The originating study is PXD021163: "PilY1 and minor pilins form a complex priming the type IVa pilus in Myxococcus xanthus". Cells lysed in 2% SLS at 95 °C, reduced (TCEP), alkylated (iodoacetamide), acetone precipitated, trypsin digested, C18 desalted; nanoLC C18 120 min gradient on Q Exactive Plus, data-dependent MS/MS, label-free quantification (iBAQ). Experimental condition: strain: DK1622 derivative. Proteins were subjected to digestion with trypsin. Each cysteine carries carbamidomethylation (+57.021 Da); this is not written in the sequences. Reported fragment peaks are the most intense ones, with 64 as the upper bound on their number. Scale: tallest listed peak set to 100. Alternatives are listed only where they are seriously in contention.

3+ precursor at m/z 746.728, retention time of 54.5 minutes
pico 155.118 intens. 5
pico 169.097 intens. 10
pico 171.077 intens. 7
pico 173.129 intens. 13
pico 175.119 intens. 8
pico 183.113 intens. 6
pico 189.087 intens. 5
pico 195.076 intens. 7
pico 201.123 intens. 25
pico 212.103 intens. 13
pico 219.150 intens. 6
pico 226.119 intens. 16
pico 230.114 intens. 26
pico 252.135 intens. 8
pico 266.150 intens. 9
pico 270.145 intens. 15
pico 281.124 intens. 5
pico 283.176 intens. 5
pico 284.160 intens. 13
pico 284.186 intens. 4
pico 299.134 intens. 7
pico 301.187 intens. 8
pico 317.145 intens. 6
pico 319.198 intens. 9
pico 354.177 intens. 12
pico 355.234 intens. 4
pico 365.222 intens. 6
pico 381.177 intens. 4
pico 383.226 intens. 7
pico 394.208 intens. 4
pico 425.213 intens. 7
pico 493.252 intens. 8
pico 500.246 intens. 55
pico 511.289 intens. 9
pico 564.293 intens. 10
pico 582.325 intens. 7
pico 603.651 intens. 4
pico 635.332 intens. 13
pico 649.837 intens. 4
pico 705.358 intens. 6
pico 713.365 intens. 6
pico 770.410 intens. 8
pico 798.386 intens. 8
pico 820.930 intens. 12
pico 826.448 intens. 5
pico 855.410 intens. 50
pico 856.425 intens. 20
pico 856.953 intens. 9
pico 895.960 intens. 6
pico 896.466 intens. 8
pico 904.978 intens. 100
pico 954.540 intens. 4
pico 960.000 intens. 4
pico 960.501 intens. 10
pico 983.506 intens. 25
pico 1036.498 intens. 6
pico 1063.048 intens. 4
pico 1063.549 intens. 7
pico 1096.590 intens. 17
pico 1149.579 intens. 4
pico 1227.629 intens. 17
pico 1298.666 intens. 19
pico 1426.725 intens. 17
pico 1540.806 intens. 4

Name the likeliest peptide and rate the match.
ISTQPATLQAMLKGYAAGFNR
Confidence: very high, 99%

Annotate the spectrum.
169.097: int PA
171.077: int ST-18
173.129: a2
175.119: y1
183.113: b2-18
189.087: int ST
201.123: b2
212.103: int TQ-18
226.119: int QP
230.114: int TQ
252.135: int PAT-18
270.145: int PAT
284.160: b3-18
299.134: int STQ-18
317.145: int STQ
383.226: int PATL
493.252: y4
511.289: int PATLQ
564.293: y5
582.325: int PATLQA
635.332: y6
649.837: y12(2+)
705.358: y13-17(2+)
770.410: y14(2+)
798.386: y7
820.930: y15(2+)
855.410: y8
896.466: y17-17(2+)
904.978: y17(2+)
960.000: y18-18(2+)
960.501: y18-17(2+)
983.506: y9
1063.048: y20(2+)
1063.549: y20(2+) 13C
1096.590: y10
1227.629: y11
1298.666: y12
1426.725: y13

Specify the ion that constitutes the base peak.
m/z 904.978 corresponds to y17(2+), i.e. the last 17 residues (PATLQAMLKGYAAGFNR), charge 2+.

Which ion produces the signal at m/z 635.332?
m/z: 635.332 | Ion: y6 | Description: the last 6 residues (AAGFNR), charge 1+

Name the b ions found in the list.
b2.

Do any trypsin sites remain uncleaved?
n = 1; after K13.